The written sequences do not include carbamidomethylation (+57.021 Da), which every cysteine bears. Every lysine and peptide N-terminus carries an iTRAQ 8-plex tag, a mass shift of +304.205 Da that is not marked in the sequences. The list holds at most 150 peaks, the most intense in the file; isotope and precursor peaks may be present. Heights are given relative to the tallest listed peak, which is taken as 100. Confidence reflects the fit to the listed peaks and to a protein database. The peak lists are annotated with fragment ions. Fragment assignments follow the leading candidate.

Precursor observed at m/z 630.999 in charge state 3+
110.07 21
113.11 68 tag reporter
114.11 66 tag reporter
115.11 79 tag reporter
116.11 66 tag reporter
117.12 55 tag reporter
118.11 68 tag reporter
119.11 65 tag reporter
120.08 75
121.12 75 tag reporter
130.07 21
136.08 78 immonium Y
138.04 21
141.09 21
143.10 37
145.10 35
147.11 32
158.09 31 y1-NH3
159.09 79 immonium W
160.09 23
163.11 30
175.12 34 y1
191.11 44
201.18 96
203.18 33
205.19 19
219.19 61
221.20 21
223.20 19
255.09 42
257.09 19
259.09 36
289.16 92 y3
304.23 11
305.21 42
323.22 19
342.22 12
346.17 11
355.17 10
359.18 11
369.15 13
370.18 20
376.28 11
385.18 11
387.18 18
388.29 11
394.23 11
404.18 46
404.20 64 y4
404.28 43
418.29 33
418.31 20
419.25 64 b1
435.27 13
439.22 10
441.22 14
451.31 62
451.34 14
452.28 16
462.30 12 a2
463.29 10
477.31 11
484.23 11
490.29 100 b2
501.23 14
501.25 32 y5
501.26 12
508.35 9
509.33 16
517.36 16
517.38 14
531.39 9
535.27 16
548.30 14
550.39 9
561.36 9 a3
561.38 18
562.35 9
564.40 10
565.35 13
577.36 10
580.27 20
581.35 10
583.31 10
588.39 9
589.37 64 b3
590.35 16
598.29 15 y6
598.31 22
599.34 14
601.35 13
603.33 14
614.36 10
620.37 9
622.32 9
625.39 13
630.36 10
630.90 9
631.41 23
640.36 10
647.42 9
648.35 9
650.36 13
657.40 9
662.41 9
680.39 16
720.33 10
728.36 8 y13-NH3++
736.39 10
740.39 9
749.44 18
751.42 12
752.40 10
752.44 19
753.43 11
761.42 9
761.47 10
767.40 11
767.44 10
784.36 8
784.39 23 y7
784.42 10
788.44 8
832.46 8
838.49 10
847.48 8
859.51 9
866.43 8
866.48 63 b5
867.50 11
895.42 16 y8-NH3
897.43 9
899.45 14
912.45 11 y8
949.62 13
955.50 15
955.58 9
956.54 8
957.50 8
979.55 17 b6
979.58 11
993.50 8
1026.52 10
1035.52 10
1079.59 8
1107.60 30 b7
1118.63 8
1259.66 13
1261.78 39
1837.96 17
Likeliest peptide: NAVYNLQWPPN(deam)GGR, confident, 98%
PTMs: deamidation on N11
Elemental formula: C78[13C]7H127N24[15N]O24
Theoretical neutral mass: 1889.9691 Da
Share of listed intensity explained: 40%
Observed mass: 1889.975 Da

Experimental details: Sample source (organism): Arachis hypogaea. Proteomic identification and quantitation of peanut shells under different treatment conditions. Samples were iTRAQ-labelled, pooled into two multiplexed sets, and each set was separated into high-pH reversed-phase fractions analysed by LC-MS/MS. Recorded for this sample: run type: fraction series; material: shell; extract: high-pH reversed-phase peptide fraction; itraq channels: mixed treatment conditions. The peptides come from proteins digested with trypsin. Instrument used: TripleTOF 5600.